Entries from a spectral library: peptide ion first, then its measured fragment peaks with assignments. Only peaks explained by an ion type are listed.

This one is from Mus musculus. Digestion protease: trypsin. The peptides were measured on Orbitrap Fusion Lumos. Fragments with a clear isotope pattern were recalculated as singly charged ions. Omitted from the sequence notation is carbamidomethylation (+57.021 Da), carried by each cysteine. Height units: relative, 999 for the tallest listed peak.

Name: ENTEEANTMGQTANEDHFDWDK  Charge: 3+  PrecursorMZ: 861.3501
216.098/178 = a2;
226.082/237 = b2-H2O;
227.067/66 = b2-NH3;
244.093/114 = b2;
262.140/121 = y2;
287.135/116 = ANT internal;
327.132/230 = b3-H2O;
345.143/73 = b3;
360.140/91 = TEE internal;
448.220/278 = y3;
456.175/85 = b4-H2O;
563.245/141 = y4;
585.219/106 = b5-H2O;
689.292/104 = y11^2;
710.317/182 = y5;
744.814/67 = y12-NH3^2;
897.874/170 = y15^2;
946.381/73 = y16-NH3^2;
962.400/173 = y7;
981.906/103 = y17-NH3^2;
990.410/127 = y17^2;
1054.938/65 = y18^2;
1091.448/85 = y8;
1205.488/520 = b11;
1276.542/343 = y10;
1359.580/95 = y11-H2O;
1360.543/70 = b13-NH3;
1377.570/540 = b13;
1488.610/89 = y12-NH3;
1544.634/176 = y13-H2O;
1562.648/999 = y13;
1675.667/190 = y14-H2O;
1693.678/116 = y14;
1908.786/202 = y16
Probability correct: 0.99

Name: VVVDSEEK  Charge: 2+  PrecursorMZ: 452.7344
102.055/45 = immonium E;
129.102/255 = y1-H2O;
130.086/121 = y1-NH3;
147.113/225 = y1;
171.149/999 = a2;
199.144/294 = b2;
258.146/268 = y2-H2O;
276.158/239 = y2;
346.126/78 = SEE internal;
387.189/106 = y3-H2O;
405.202/85 = y3;
431.179/52 = VDSE internal;
461.154/73 = DSEE internal;
474.222/41 = y4-H2O;
492.232/403 = y4;
607.260/343 = y5;
688.318/44 = y6-H2O;
706.327/889 = y6;
805.396/208 = y7
Probability correct: 0.99

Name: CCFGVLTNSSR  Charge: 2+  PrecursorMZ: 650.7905
120.081/69 = immonium F;
133.043/136 = a1;
175.119/149 = y1;
293.074/47 = a2;
321.069/340 = b2;
330.181/40 = y6-H2O^2;
365.129/48 = CFG internal;
463.228/69 = y4;
468.138/92 = b3;
525.159/92 = b4;
547.250/42 = y5-NH3;
564.277/271 = y5;
641.789/61 = precursor-H2O^2;
660.333/68 = y6-NH3;
677.360/563 = y6;
776.431/138 = y7;
833.450/784 = y8;
980.516/999 = y9;
1140.548/85 = y10
Probability correct: 0.99